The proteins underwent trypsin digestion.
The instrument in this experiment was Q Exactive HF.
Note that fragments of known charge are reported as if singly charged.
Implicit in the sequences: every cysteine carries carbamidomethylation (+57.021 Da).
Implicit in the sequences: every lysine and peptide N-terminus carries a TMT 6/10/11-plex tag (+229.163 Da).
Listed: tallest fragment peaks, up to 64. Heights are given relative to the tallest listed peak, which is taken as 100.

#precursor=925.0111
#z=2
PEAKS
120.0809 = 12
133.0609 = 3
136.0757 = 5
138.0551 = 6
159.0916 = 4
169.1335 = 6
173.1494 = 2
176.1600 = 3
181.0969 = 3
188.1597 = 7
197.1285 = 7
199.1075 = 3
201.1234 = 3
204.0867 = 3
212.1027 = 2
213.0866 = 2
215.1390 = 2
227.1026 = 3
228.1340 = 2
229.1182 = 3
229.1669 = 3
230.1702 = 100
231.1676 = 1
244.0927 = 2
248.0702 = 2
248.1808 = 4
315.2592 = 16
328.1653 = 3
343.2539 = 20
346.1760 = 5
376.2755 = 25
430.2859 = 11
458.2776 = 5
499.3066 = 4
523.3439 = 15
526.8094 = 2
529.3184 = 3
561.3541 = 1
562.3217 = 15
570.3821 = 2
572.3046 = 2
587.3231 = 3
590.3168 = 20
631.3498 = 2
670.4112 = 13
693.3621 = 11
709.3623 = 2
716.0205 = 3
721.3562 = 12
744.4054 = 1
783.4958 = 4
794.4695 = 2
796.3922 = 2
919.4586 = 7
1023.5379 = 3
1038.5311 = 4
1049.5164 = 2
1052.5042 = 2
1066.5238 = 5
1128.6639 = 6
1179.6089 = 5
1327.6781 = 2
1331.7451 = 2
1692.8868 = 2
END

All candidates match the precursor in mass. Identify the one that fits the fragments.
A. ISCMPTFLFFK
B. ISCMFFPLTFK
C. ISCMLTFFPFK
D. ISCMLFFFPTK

It is A, ISCMPTFLFFK.

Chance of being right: 99%
Ions assigned:
y(1)	376.2755
y(2)	523.3439
y(3)	670.4112
y(4)	783.4958
y(7)	1128.6639
b(1)	343.2539
b(2)	430.2859
b(3)	590.3168
b(4)	721.3562
b(6)	919.4586
b(7)	1066.5238
b(8)	1179.6089
b(3)-H2O	572.3046
a(1)	315.2592
a(3)	562.3217
a(4)	693.3621
a(7)	1038.5311
internal-PT-H2O	181.0969
internal-PT	199.1075
internal-SC	248.0702
internal-PTF-H2O	328.1653
internal-PTF	346.1760
immonium F	120.0809
cleaved tag	230.1702